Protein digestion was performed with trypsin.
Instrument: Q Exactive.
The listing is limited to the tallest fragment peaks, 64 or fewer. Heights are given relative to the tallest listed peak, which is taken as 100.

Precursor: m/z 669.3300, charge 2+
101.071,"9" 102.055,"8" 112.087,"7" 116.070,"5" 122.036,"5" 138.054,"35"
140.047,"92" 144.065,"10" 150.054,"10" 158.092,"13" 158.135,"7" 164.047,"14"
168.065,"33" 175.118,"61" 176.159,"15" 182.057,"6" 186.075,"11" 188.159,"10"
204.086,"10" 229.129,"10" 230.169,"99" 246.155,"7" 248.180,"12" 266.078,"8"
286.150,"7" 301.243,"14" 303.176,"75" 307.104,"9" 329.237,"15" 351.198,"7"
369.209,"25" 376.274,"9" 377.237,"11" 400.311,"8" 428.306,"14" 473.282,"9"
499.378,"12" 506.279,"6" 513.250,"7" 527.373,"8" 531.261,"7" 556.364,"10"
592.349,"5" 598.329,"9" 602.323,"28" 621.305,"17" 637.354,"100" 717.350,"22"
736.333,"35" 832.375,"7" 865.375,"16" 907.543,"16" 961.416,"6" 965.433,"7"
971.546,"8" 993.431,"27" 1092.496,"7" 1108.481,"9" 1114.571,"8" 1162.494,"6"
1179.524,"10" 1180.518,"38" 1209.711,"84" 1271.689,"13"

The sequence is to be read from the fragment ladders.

Neutral precursor mass: 1336.645 Da, from m/z 669.3300 at charge 2+.

y ions in order from the C-terminus, measured from water plus a proton (19.018):
y1 175.118: +156.100 = R
y2 246.155: +71.037 = A
y4 473.282: +227.127 = a gap that fits A + R, or L/I + N, or Q + V (order open)
y5 602.323: +129.041 = E
y6 717.350: +115.027 = D
y7 832.375: +115.025 = D
y8 961.416: +129.041 = E
Between the last y ion and the whole peptide (MH+): 376.24 = F with the terminal +229.16

b series, reading in from the N-terminus, initial value a proton (1.007):
b1 377.237: +376.230 = F with the terminal +229.16
b2 506.279: +129.042 = E
b3 621.305: +115.026 = D
b4 736.333: +115.028 = D
b5 865.375: +129.042 = E
b6 993.431: +128.056 = Q
b7 1092.496: +99.065 = V
MH+ minus water minus the last b ion: 227.15 = a gap that fits A + R, or L/I + N, or Q + V (order open)

Match = [TMT6plex]-FEDDEQVAR, mass (calc.) = 1336.646 Da.

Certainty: 0.99
Peak identities:
  175.118 y1+
  246.155 y2+
  473.282 y4+
  602.323 y5+
  717.350 y6+
  832.375 y7+
  961.416 y8+
  377.237 b1+
  506.279 b2+
  621.305 b3+
  736.333 b4+
  865.375 b5+
  993.431 b6+
  1092.496 b7+
  158.092 y1-NH3+
  229.129 y2-NH3+
  965.433 a6+
  101.071 immonium Q
  102.055 immonium E
  112.087 immonium R-NH3
  230.169 intact tag